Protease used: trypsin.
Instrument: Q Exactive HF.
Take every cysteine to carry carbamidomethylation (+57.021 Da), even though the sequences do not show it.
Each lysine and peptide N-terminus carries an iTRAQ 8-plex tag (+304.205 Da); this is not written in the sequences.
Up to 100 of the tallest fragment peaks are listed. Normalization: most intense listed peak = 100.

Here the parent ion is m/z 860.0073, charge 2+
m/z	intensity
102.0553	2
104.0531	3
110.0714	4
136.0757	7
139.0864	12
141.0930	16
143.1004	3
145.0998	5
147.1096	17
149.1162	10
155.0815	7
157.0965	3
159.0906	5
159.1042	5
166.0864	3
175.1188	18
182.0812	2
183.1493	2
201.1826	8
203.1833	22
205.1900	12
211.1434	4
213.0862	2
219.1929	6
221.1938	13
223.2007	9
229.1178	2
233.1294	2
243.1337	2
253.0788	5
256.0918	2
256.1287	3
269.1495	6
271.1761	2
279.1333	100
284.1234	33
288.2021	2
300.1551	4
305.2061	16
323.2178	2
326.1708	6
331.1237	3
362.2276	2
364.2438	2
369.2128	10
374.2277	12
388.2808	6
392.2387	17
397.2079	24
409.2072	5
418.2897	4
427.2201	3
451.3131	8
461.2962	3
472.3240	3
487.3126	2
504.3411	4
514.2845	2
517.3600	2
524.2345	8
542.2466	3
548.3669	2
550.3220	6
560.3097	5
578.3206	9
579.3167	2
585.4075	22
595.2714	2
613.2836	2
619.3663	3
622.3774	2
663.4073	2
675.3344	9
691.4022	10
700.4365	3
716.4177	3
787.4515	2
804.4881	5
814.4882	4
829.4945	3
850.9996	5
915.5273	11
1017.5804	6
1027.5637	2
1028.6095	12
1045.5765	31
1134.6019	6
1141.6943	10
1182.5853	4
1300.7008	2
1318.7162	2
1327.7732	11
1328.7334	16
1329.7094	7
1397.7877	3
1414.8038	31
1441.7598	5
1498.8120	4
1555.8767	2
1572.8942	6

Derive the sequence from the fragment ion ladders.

The 2+ precursor at m/z 860.0073 corresponds to a neutral mass of 1718.000 Da.

Reading from the C-terminal end, the y series starts at water plus a proton (19.018):
y1 175.1188: +156.1010 = R
y2 288.2021: +113.0833 = L/I
y4 472.3240: +184.1219 = a gap consistent with A + L/I
y5 585.4075: +113.0835 = L/I
y6 700.4365: +115.0290 = D
y7 814.4882: +114.0517 = N
y8 915.5273: +101.0391 = T
y9 1028.6095: +113.0822 = L/I
y10 1141.6943: +113.0848 = L/I
y11 1327.7732: +186.0789 = W
The gap from the last y ion to the whole peptide (MH+) is 391.23, which corresponds to S with the terminal +304.21

From the N-terminus, the b series, with one proton (1.007) as its origin:
b1 392.2387: +391.2314 = S with the terminal +304.21
b2 578.3206: +186.0819 = W
b3 691.4022: +113.0816 = L/I
b4 804.4881: +113.0859 = L/I
b 1134.6019: +330.1138 = a gap that this step does not resolve
b 1318.7162: +184.1143 = a gap consistent with A + L/I
Subtracting water and the last b ion from MH+: 382.28 = a gap that this step does not resolve

Between the cleavages of b 1318.7162 and y 472.3240, by the precursor mass: 71.03 = A
Between the cleavages of b 1318.7162 and y 288.2021, by the precursor mass: 113.10 = L/I

SWLLTNDIALIR matches; calculated mass 1718.003 Da. Note that the steps do not separate L from I.

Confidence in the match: very strong, 99%
Peaks accounted for: imm. W at 159.0906, y1 at 175.1188, y2-NH3 at 271.1761, y2 at 288.2021, internal-DIA at 300.1551, internal-TND at 331.1237, a1 at 364.2438, b1 at 392.2387, y4 at 472.3240, a2 at 550.3220, b2-H2O at 560.3097, b2 at 578.3206, y5 at 585.4075, a3 at 663.4073, b3 at 691.4022, y6 at 700.4365, b4 at 804.4881, y7 at 814.4882, parent-H2O++ at 850.9996, y8 at 915.5273, y9 at 1028.6095, b7 at 1134.6019, y10 at 1141.6943, b9-H2O at 1300.7008, b9 at 1318.7162, y11 at 1327.7732, b10-NH3 at 1414.8038